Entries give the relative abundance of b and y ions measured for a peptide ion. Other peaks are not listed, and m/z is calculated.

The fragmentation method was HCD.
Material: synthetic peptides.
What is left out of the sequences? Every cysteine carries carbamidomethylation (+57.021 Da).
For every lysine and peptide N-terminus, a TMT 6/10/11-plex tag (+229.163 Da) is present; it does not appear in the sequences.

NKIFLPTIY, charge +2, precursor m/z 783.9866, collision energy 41
182.081 (30) = y1 / 295.165 (50) = y2 / 344.213 (70) = b1 / 481.315 (1000) = b4 2+ / 493.266 (30) = y4 / 537.857 (550) = b5 2+ /
586.384 (50) = b6 2+ / 636.908 (70) = b7 2+ / 701.471 (300) = b2 / 814.555 (260) = b3 / 961.624 (310) = b4 / 1074.708 (120) = b5 /
1272.808 (10) = b7

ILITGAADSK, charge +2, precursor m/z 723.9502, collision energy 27
343.254 (727) = b1 / 376.276 (91) = y1 / 456.338 (636) = b2 / 463.308 (1000) = y2 / 569.422 (636) = b3 / 578.335 (91) = y3 /
649.372 (182) = y4 / 670.470 (273) = b4 / 777.430 (364) = y6 / 798.529 (91) = b6 / 878.478 (455) = y7 / 984.593 (364) = b8 /
991.562 (273) = y8 / 1104.646 (364) = y9

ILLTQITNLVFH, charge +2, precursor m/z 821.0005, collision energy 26
156.077 (690) = y1 / 303.145 (810) = y2 / 402.214 (170) = y3 / 911.613 (250) = b6 / 1012.660 (190) = b7 / 1072.579 (160) = y9 /
1126.703 (290) = b8 / 1239.787 (500) = b9 / 1298.747 (260) = y11 / 1338.856 (1000) = b10 / 1485.924 (600) = b11

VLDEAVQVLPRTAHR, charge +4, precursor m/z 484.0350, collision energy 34
175.119 (150) = y1 / 329.239 (80) = b1 / 369.212 (130) = y6 2+ / 392.904 (10) = y10 3+ / 425.754 (160) = y7 2+ / 442.323 (80) = b2 /
475.288 (430) = y8 2+ / 539.317 (1000) = y9 2+ / 557.350 (260) = b3 / 588.852 (320) = y10 2+ / 624.370 (100) = y11 2+ / 686.392 (360) = b4 /
688.891 (10) = y12 2+ / 757.429 (340) = b5 / 856.498 (30) = b6

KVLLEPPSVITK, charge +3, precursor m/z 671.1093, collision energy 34
294.218 (10) = b1 2+ / 343.752 (50) = b2 2+ / 376.276 (90) = y1 / 400.294 (180) = b3 2+ / 437.284 (80) = y6 2+ / 456.836 (210) = b4 2+ /
477.323 (200) = y2 / 485.810 (1000) = y7 2+ / 521.357 (730) = b5 2+ / 569.884 (370) = b6 2+ / 587.428 (50) = b1 / 590.407 (180) = y3 /
618.410 (20) = b7 2+ / 661.926 (80) = b8 2+ / 686.497 (30) = b2 / 689.476 (60) = y4 / 711.460 (50) = b9 2+ / 768.002 (20) = b10 2+ /
776.508 (80) = y5 / 799.581 (40) = b3 / 873.561 (160) = y6 / 912.665 (70) = b4 / 970.613 (200) = y7 / 1041.707 (260) = b5 /
1099.656 (20) = y8

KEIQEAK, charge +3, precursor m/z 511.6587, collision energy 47
294.218 (170) = b1 2+ / 358.739 (1000) = b2 2+ / 376.276 (660) = y1 / 415.281 (180) = b3 2+ / 447.313 (390) = y2 / 479.310 (240) = b4 2+ /
543.832 (240) = b5 2+ / 576.355 (240) = y3 / 587.428 (100) = b1 / 704.414 (200) = y4 / 716.471 (150) = b2 / 829.555 (90) = b3 /
946.541 (90) = y6

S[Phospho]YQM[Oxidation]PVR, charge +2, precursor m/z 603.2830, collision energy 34
175.119 (1000) = y1 / 274.187 (30) = y2 / 371.240 (740) = y3 / 397.169 (500) = b1 / 518.276 (190) = y4 / 646.334 (140) = y5 /
688.290 (490) = b3 / 809.397 (120) = y6 / 835.326 (310) = b4 / 1031.447 (60) = b6

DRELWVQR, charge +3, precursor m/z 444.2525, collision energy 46
175.119 (1000) = y1 / 251.153 (345) = b2 2+ / 303.178 (293) = y2 / 315.674 (414) = b3 2+ / 345.197 (379) = b1 / 372.216 (155) = b4 2+ /
402.246 (448) = y3 / 465.256 (86) = b5 2+ / 493.780 (17) = y7 2+ / 501.298 (69) = b2 / 588.325 (345) = y4 / 630.341 (52) = b3 /
701.409 (121) = y5 / 743.425 (69) = b4 / 830.452 (69) = y6 / 929.504 (17) = b5

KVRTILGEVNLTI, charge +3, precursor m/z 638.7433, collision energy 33
132.102 (60) = y1 / 233.150 (250) = y2 / 585.410 (20) = b6 2+ / 613.921 (10) = b7 2+ / 678.442 (210) = b8 2+ / 727.977 (220) = b9 2+ /
784.998 (1000) = b10 2+ / 841.540 (200) = b11 2+ / 892.064 (30) = b12 2+